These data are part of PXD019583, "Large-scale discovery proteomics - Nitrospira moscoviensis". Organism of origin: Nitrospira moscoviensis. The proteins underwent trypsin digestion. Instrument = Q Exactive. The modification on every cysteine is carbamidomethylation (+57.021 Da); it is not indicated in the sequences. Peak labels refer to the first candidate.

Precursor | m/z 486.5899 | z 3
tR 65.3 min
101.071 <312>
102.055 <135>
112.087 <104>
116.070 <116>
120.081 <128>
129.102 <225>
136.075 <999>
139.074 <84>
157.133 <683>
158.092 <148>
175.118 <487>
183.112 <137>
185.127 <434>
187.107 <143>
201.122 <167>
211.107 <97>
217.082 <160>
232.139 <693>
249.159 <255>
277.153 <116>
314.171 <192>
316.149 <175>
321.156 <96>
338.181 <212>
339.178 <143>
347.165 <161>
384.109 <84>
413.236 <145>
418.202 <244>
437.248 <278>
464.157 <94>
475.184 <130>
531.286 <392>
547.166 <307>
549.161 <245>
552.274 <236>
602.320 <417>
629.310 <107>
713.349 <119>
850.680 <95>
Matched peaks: 175.118 y1 +R; 232.139 y2 +G; 347.165 y3 +D; 418.202 y4 +A; 531.286 y5 +L; 602.320 y6 +A; 185.127 b2 +AL; 314.171 b3 +E; 413.236 b4 +V; 629.310 b6 +TD; 158.092 y1-17; 713.349 y7-17; 157.133 a2; 183.112 internal-VT-18; 201.122 internal-VT; 217.082 internal-TD; 316.149 internal-VTD; 101.071 Q immonium; 102.055 E immonium; 112.087 R-17 immonium
Shortlist: {"ALEVTDVQALADGR": "high"}
PTMs: none | Chemical formula: C61H104N18O23 | Calculated monoisotopic mass: 1456.7522 Da | Precursor error: -2.9 ppm | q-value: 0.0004 | Protein: Putative Peptidase S49, signal peptide peptidase SppA (NITMOv2_0360, A0A0K2G741) | Position in protein: 211-224 | Species: Nitrospira moscoviensis | Neutral mass: 1456.748 Da | Order taken from the database: A1-L2, T5-D6, V7-Q8